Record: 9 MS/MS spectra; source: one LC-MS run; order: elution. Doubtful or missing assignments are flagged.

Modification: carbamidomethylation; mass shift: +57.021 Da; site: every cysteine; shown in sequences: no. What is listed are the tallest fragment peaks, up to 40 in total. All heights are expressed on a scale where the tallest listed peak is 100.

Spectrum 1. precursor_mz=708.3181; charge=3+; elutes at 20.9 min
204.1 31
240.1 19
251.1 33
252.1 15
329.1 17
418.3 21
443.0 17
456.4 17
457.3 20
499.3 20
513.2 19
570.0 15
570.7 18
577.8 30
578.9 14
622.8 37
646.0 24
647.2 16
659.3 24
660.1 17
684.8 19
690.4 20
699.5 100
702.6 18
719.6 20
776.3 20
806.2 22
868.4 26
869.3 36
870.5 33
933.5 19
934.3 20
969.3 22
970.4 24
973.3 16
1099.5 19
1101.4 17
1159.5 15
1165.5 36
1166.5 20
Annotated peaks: 646.0 is y(5) | 806.2 is y(6) +C | 969.3 is y(7) +Y | 933.5 is y(14)²⁺ | 622.8 is y(14)³⁺ | 684.8 is y(16)³⁺ +SV | 513.2 is b(9)²⁺ | 577.8 is b(10)²⁺ +E | 659.3 is b(11)²⁺ +Y | 240.1 is b(3)-H2O | 418.3 is y(3) or b(4)
Ranked matches:
1. ASVCHYHGIEYCLDDRK 0.90
Intensity explained: 27%
Precursor neutral mass: 2121.932 Da

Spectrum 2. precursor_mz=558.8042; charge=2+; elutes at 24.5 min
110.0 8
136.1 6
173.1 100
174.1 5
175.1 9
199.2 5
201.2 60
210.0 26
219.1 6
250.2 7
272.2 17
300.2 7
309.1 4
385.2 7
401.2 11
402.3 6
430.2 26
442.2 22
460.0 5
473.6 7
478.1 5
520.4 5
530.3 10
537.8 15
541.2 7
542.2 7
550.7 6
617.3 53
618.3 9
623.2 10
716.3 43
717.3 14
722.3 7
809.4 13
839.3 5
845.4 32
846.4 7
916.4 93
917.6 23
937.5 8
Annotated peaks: 175.1 is y(1) +R | 530.3 is y(4) +QNL | 617.3 is y(5) +S | 309.1 is y(5)²⁺ | 716.3 is y(6) +V | 845.4 is y(7) +E | 916.4 is y(8) +A | 201.2 is b(2) +SI | 272.2 is b(3) +A | 401.2 is b(4) +E | 385.2 is y(3)-NH3 | 300.2 is y(5)-H2O²⁺ | 173.1 is a(2) | 618.3 is y(5) isotope | 717.3 is y(6) isotope | 846.4 is y(7) isotope | 917.6 is y(8) isotope
Ranked matches:
1. SIAEVSQNLR 0.99
Intensity explained: 70%
Precursor neutral mass: 1115.594 Da

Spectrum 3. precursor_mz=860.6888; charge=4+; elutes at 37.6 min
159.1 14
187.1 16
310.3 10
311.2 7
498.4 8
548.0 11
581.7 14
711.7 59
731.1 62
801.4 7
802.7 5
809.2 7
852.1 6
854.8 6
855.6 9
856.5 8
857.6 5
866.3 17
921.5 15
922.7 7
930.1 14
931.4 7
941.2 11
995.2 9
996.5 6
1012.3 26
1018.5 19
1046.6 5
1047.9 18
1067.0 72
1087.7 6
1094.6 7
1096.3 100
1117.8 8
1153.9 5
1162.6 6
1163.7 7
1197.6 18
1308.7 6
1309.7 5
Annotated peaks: 801.4 is y(7) | 1067.0 is y(21)²⁺ | 809.2 is b(7) | 498.4 is b(8)²⁺ +W | 1094.6 is b(9) +V | 548.0 is b(9)²⁺ | 1308.7 is b(11) +LT | 921.5 is y(8)-NH3 | 711.7 is y(21)³⁺ or y(13)²⁺ | 159.1 is imm(W) | 922.7 is y(8)-NH3 isotope | 1309.7 is b(11) isotope
Ranked matches:
1. RQPQEGIWVLTPPSGEGVSGPVTEHSGEQRPK 0.60
Precursor neutral mass: 3438.726 Da

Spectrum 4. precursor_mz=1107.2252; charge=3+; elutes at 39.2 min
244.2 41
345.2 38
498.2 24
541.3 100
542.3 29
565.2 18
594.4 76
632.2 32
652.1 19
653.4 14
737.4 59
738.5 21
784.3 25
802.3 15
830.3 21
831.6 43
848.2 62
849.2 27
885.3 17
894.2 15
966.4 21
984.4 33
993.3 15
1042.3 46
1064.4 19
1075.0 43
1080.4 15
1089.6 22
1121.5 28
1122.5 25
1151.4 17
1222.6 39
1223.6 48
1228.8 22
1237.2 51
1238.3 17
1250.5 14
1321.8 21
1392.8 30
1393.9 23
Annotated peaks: 244.2 is y(2) +PK | 345.2 is y(3) +T | 541.3 is y(5) +PV | 737.4 is y(7) +PV | 1064.4 is y(10) +AQQ | 1121.5 is y(11) +G | 1222.6 is y(12) +T | 1321.8 is y(13) +V | 1392.8 is y(14) +A | 565.2 is b(5) | 652.1 is b(6) +S | 848.2 is b(8) +PV | 830.3 is b(8)-H2O | 984.4 is b(10)-H2O | 542.3 is y(5) isotope | 738.5 is y(7) isotope | 849.2 is b(8) isotope | 1393.9 is y(14) isotope
Ranked matches:
1. ATNYDSPVPGQSQPNGQSVAVTGAQQPVPVTPK 0.90
Intensity explained: 50%
Precursor neutral mass: 3318.654 Da

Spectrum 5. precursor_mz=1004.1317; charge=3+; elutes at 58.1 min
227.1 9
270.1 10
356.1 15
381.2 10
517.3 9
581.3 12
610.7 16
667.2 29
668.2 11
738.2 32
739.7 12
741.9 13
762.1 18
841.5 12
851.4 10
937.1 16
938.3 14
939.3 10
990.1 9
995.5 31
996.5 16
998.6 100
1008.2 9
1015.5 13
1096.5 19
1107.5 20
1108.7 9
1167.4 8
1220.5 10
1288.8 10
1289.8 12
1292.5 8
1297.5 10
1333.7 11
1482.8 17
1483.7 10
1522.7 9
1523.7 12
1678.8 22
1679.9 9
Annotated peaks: 667.2 is y(6) | 738.2 is y(7) +A | 851.4 is y(8) +L | 995.5 is y(10) +GS | 1096.5 is y(11) +T | 1522.7 is y(15) | 762.1 is y(15)²⁺ | 998.6 is y(20)²⁺ | 1288.8 is y(26)²⁺ | 1015.5 is b(10) | 270.1 is b(3)-H2O | 668.2 is y(6) isotope | 996.5 is y(10) isotope
Ranked matches:
1. VSTFPPGESLPMGSTPEEATGSLAGCFAGR 0.90
Intensity explained: 49%
Precursor neutral mass: 3009.373 Da

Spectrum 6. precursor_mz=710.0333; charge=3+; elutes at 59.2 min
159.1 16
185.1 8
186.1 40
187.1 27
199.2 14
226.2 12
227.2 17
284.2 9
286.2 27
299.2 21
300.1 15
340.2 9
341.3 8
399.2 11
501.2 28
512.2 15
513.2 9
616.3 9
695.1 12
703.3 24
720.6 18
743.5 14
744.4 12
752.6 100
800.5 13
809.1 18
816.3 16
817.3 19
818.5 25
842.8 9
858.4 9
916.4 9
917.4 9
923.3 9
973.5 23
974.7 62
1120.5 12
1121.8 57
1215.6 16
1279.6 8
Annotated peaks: 284.2 is y(2) +HK | 752.6 is y(12)²⁺ | 809.1 is y(13)²⁺ +I | 286.2 is b(3) +GEV | 399.2 is b(4) +L | 512.2 is b(5) +L | 923.3 is b(16)²⁺ | 695.1 is y(11)-H2O²⁺ | 743.5 is y(12)-H2O²⁺ | 159.1 is imm(W)
Ranked matches:
1. GEVLLIPQNGFWTLEM(ox)HK 0.90
Intensity explained: 29%
Precursor neutral mass: 2127.078 Da

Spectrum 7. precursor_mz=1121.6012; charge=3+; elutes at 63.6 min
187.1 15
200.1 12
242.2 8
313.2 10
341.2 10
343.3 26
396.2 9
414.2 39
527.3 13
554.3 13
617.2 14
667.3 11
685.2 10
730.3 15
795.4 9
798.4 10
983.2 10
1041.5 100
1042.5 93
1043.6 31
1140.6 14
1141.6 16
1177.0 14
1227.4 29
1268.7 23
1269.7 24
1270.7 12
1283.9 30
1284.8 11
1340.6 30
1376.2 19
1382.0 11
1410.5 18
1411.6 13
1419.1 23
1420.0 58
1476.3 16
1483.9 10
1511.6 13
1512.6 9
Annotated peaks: 617.2 is y(5) | 730.3 is y(6) +L | 1041.5 is y(9) +PTI | 1140.6 is y(10) +V | 1268.7 is y(11) +Q | 1419.1 is y(26)²⁺ | 414.2 is b(4) | 527.3 is b(5) +I | 685.2 is b(7) +SA | 798.4 is b(8) +I | 396.2 is b(4)-H2O | 667.3 is b(7)-H2O | 187.1 is a(2) | 1269.7 is a(13) | 343.3 is b(3) or b(7)²⁺
Ranked matches:
1. TLQAISAILTNNGSHACQTIQVPTILNSLQR 0.90
Intensity explained: 41%
Precursor neutral mass: 3361.782 Da

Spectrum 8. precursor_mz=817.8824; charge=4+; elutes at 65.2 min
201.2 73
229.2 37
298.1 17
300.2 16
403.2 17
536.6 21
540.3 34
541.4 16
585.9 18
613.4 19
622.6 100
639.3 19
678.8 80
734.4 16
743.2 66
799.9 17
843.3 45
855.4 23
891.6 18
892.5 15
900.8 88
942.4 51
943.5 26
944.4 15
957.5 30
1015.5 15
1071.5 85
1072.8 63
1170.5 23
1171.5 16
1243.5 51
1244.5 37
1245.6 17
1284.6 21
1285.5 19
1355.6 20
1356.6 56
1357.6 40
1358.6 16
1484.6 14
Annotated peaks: 403.2 is y(3) +VER | 540.3 is y(4) +H | 639.3 is y(5) +V | 855.4 is y(7) +SE | 942.4 is y(8) +S | 1170.5 is y(10) +VE | 585.9 is y(10)²⁺ | 1284.6 is y(11) +N | 1355.6 is y(12) +A | 1484.6 is y(13) +E | 843.3 is y(15)²⁺ +SI | 900.8 is y(16)²⁺ +D | 229.2 is b(2) +DL | 300.2 is b(3) +A | 1243.5 is b(11) | 622.6 is b(11)²⁺ | 1356.6 is b(12) +L | 891.6 is y(16)-H2O²⁺ | 613.4 is b(11)-H2O²⁺ | 201.2 is a(2) | 536.6 is b(9)²⁺ or y(9)²⁺ | 957.5 is b(17)²⁺ or y(17)²⁺ | 1071.5 is y(9) or b(9) | 541.4 is y(4) isotope | 943.5 is y(8) isotope | 1171.5 is y(10) isotope | 1244.5 is b(11) isotope | 1285.5 is y(11) isotope | 1357.6 is b(12) isotope
Ranked matches:
1. DLAMM(ox)IHDQGDLIDSIEANVESSEVHVER 0.55
2. DLAM(ox)MIHDQGDLIDSIEANVESSEVHVER 0.40
Precursor neutral mass: 3267.500 Da

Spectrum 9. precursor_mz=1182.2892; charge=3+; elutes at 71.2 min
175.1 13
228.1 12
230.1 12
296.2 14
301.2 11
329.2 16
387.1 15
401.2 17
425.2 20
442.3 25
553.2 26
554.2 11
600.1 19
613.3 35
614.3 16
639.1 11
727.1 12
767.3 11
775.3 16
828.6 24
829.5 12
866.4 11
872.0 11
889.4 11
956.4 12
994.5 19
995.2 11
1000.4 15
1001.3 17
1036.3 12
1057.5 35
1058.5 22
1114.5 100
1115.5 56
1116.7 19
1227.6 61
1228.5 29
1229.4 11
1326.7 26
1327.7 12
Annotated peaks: 175.1 is y(1) +R | 401.2 is y(3) +LL | 613.3 is y(5) +PD | 1000.4 is y(9) | 1057.5 is y(10) +G | 1114.5 is y(11) +G | 1227.6 is y(12) +L | 1326.7 is y(13) +V | 230.1 is b(3) +TAG | 329.2 is b(4) +V | 442.3 is b(5) +L | 767.3 is b(8) +PVE | 866.4 is b(9) +V | 994.5 is b(10) +Q | 301.2 is a(4) | 614.3 is y(5) isotope | 1058.5 is y(10) isotope | 1115.5 is y(11) isotope | 1228.5 is y(12) isotope | 1327.7 is y(13) isotope
Ranked matches:
1. TAGVLPVEVQPLLLSDSPECLVLGGGDTNPDLLR 0.99
Intensity explained: 65%
Precursor neutral mass: 3543.846 Da

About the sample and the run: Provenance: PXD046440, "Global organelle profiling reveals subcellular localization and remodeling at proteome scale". The study covers Homo sapiens and Human coronavirus OC43. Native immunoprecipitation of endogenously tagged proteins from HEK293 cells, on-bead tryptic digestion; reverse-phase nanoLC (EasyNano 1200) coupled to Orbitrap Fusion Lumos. Sample details: strain: HEK293; material: cells. The sample was digested using trypsin. Acquisition details: instrument Orbitrap Fusion Lumos, fragmentation HCD. Fragment masses are of low resolution, good to about 0.5 m/z.